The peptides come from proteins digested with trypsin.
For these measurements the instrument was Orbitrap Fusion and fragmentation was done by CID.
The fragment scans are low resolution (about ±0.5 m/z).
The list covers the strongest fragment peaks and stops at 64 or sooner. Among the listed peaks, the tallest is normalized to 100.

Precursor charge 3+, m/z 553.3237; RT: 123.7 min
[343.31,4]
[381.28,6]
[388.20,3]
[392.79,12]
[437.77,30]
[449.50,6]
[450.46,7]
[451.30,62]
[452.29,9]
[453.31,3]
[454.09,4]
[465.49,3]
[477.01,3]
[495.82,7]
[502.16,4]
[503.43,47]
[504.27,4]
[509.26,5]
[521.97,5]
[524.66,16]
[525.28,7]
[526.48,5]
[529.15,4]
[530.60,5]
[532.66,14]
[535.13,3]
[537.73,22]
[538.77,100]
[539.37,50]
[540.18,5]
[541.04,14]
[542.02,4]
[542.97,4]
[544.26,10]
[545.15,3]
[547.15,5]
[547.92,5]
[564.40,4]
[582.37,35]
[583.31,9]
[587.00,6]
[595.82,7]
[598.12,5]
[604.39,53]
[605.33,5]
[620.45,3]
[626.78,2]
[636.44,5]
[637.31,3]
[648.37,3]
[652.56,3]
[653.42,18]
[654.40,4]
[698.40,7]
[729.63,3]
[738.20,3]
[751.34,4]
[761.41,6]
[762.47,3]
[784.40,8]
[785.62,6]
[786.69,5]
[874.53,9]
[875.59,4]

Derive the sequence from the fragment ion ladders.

For the precursor at m/z 553.3237 in charge state 3+, the neutral mass is 1656.949 Da.

Here is the y series, read from the C-terminus and starting from water plus a proton (19.018):
y1 451.30: +432.28 = K(+304.21)
y2 582.37: +131.07 = M
y3 653.42: +71.05 = A
y4 784.40: +130.98 = M
MH+ exceeds the last y ion by 873.56, corresponding to a gap that may be H + K(+304.21), after taking off the terminal +304.21 (this step gives no order)

b ladder, starting at 1.007 for a proton, read from the N-terminus:
b? 648.37: +647.36 = unidentified residues
b? 761.41: +113.04 = L/I
b? 874.53: +113.12 = L/I

Sequence with mass gaps: [gap 647.36]LLMAMK(+304.21). L is written for L/I.

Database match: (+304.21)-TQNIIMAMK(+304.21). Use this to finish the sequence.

647.36 Da is (+304.21)-TQN, whose residues add up to 647.356.
Whole peptide: calculated 1656.955 Da, measured 1656.949.

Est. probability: 99%
Annotated peaks:
392.79,y4++
437.77,b5++
451.30,y1
452.29,y1 isotope
503.43,b6++
538.77,b7++
582.37,y2
583.31,y2 isotope
604.39,b8++
648.37,b3
653.42,y3
654.40,y3 isotope
761.41,b4
762.47,b4 isotope
784.40,y4
874.53,b5
875.59,b5 isotope